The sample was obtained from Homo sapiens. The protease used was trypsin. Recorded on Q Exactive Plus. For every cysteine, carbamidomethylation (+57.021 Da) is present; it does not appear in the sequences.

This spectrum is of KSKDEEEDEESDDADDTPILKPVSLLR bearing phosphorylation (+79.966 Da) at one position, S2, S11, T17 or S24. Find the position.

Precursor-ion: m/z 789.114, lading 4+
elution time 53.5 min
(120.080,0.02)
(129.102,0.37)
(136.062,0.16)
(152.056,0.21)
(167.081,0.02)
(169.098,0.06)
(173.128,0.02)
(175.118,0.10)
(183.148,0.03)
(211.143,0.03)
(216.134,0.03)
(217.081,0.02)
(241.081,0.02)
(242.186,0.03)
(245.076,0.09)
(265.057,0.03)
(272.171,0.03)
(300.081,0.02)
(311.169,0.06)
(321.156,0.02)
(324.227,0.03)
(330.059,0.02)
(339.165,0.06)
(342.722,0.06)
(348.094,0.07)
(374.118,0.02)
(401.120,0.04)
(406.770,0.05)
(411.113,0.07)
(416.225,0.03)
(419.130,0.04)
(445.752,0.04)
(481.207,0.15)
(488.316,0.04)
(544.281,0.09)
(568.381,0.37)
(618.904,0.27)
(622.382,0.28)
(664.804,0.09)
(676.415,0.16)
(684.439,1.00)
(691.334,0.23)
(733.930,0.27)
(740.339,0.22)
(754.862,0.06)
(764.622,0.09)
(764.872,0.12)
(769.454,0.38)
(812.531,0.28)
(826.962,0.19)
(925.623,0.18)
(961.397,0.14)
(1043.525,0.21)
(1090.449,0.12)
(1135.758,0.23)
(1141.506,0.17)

The modification is located at S11, i.e. KSKDEEEDEES[Phospho]DDADDTPILKPVSLLR. It is S11, and not T17, that fits y11^2 at 618.904, y13^2 at 733.930 and y14^2 at 769.454. On the basis of b2 at 216.134, b8^2 at 481.207 and b9 at 1090.449, the site that fits is S11, not S2. y10^2 at 568.381, y6 at 684.439 and y14^2 at 769.454: consistent with S11, not with S24.

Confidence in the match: near certain, 99%
Fragment ions:
- 175.118: y1
- 183.148: internal PI-28
- 211.143: internal PI
- 216.134: b2
- 217.081: internal DT
- 242.186: internal LK
- 245.076: internal DE
- 324.227: internal PIL
- 342.722: y6^2
- 374.118: internal DEE
- 406.770: y7^2
- 481.207: b8^2
- 488.316: y4
- 568.381: y10^2
- 618.904: y11^2
- 676.415: y12^2
- 684.439: y6
- 733.930: y13^2
- 764.622: p-98^4
- 764.872: p-98^4 isotope
- 769.454: y14^2
- 812.531: y7
- 826.962: y15^2
- 925.623: y8
- 1090.449: b9
- 1135.758: y10